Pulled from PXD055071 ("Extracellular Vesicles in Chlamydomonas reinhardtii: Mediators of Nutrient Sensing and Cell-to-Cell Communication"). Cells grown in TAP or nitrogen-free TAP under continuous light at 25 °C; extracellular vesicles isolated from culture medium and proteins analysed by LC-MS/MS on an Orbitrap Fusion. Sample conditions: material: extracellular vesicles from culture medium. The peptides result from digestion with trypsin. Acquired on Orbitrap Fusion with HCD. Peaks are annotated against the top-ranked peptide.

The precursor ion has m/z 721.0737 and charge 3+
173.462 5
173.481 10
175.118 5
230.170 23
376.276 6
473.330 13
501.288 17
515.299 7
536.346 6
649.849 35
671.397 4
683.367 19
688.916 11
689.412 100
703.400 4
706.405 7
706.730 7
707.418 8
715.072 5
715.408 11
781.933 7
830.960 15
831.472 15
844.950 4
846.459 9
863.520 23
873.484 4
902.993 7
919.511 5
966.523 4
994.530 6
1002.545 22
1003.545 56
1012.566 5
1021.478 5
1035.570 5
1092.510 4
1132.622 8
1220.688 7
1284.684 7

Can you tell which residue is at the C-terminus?
The residue is lysine (K).

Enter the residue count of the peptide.
17 residues in total.

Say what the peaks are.
230.170,tag ion
376.276,y1
473.330,y2
501.288,b3
515.299,b8^2
649.849,b11^2
671.397,b5
715.072,prec-18^3
715.408,prec-18^3+i
830.960,y14^2
844.950,b15^2
863.520,y6
873.484,b7
1012.566,b8-17
1035.570,y8
1132.622,y9

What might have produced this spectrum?
(tmt)-GVDVATTRPGDGVSFPK(tmt) (confidence 0.99)

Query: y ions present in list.
y1, y2, y6, y8, y9 and y14.

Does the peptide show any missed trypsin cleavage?
Missed cleavages: none.

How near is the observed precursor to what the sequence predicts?
Theory gives m/z 721.0721; the error is then +2.2 ppm.